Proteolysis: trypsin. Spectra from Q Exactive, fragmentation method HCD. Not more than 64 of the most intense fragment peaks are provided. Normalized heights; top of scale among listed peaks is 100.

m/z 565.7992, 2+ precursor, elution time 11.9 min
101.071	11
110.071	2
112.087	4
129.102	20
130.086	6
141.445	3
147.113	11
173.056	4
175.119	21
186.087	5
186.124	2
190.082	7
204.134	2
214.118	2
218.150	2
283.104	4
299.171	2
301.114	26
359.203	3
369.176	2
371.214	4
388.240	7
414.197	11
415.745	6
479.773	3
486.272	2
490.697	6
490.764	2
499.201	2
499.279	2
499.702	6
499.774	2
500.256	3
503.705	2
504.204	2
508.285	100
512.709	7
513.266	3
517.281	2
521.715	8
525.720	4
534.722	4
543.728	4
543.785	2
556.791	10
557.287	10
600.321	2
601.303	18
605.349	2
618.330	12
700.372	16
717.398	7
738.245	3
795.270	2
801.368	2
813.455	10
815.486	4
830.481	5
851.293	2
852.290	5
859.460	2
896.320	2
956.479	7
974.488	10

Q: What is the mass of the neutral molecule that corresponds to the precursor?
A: From (m/z − 1.00728) × 2 we get 1129.584 Da.

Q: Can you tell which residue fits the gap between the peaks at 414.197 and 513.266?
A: That is a gap of 99.069, so it matches valine (V) (residue mass 99.068).

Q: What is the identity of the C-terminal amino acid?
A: R (arginine).

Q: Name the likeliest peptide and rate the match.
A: DGQLVTEGRR
Estimated confidence: 99%

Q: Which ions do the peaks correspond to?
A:
101.071,imm(Q)
112.087,imm(R-17)
173.056,b2
175.119,y1
186.087,GQ internal
283.104,b3-18
299.171,GQL internal
301.114,b3
359.203,y6(2+)
371.214,y3-17
388.240,y3
414.197,b4
415.745,y7(2+)
479.773,y8(2+)
499.774,y9-17(2+)
500.256,y4-17
508.285,y9(2+)
513.266,b5
517.281,y4
556.791,precursor-18(2+)
557.287,precursor-17(2+)
600.321,y5-18
601.303,y5-17
618.330,y5
700.372,y6-17
717.398,y6
813.455,y7-17
830.481,y7
956.479,b9

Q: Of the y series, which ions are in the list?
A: y1, y3, y4, y5, y6, y7, y8 and y9.